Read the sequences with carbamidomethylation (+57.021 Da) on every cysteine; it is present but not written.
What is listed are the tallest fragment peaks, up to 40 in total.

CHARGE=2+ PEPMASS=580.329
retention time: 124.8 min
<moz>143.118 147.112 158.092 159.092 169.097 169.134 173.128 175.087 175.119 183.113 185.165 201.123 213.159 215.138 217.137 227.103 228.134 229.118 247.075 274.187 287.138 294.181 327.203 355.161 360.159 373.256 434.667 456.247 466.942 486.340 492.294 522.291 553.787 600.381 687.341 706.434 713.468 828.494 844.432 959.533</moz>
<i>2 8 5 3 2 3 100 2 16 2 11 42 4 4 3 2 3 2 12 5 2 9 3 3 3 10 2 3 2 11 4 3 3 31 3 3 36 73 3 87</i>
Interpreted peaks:
| m/z | ion |
|---|---|
| 175.12 | y1 |
| 274.19 | y2 |
| 373.26 | y3 |
| 486.34 | y4 |
| 600.38 | y5 |
| 713.47 | y6 |
| 828.49 | y7 |
| 959.53 | y8 |
| 201.12 | b2 |
| 158.09 | y1-17 |
| 183.11 | b2-18 |
| 173.13 | a2 |
| 185.17 | int. LV-28 |
| 213.16 | int. LV |
| 228.13 | int. LN |
| 229.12 | int. DL |
| 247.08 | int. MD |
| 327.20 | int. NLV |
| 360.16 | int. LMD |
| 456.25 | int. DLNL |
Rank 1: SLMDLNLVVR
Certainty: 0.99
Calculated mass: 1158.6431 Da; Matched intensity: 87%; From protein: Purine nucleoside phosphorylase (Bd3792, Q6MGX7); Protein positions: 176-185; Species: Bdellovibrio bacteriovorus; Order taken from the database: S1-L2

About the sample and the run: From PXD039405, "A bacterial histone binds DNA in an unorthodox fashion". Recorded for this sample: organism: Bdellovibrio bacteriovorus; material: cells; extract: whole cell extract; method: Q Exactive, HCD, 120 min gradient. Peptides were produced with trypsin as the protease. The spectra were recorded with HCD fragmentation.